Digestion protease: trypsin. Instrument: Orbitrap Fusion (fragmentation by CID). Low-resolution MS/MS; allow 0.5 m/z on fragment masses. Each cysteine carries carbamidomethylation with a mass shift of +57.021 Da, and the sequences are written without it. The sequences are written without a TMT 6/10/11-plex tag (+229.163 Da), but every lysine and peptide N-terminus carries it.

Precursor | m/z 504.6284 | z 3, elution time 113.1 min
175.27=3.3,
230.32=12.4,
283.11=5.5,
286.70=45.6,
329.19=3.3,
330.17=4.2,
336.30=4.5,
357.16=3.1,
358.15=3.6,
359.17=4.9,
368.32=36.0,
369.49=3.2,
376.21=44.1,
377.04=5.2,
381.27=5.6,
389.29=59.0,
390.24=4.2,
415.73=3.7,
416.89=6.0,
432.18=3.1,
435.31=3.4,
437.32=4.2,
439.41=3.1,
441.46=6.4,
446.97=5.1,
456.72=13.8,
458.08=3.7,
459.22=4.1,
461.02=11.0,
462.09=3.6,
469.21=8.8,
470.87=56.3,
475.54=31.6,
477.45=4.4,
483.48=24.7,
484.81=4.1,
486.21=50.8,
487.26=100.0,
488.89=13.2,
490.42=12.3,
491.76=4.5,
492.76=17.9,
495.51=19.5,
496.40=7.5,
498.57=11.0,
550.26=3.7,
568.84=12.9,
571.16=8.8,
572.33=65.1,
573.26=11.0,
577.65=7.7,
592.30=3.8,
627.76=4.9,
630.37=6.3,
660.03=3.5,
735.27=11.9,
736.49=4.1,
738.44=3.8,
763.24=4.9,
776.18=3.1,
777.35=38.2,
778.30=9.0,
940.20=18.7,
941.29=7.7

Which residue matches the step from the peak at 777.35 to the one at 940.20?
The interval measures 162.85 and matches tyrosine (Y), residue mass 163.06.

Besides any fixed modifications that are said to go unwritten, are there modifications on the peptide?
Yes, this peptide has oxidation on M5.

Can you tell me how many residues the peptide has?
Residues: 9.

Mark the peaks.
376.21: y1 +K, 475.54: y2 +V, 572.33: y3 +P, 286.70: y3(2+), 735.27: y4 +Y, 368.32: y4(2+), 592.30: y8(2+), 329.19: b1 +V, 483.48: b3 +PG, 630.37: b4 +F, 777.35: b5 +M[+15.9949], 389.29: b5(2+), 940.20: b6 +Y, 470.87: b6(2+), 568.84: b8(2+) +PV, 498.57: prec-18(3+), 377.04: y1+i, 573.26: y3+i, 778.30: b5+i, 941.29: b6+i

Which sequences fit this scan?
  VPGFM[+15.9949]YPVK - very high

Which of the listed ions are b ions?
b1, b3, b4, b5, b6 and b8.

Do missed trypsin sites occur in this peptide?
Zero missed sites.

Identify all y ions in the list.
y1, y2, y3, y4 and y8.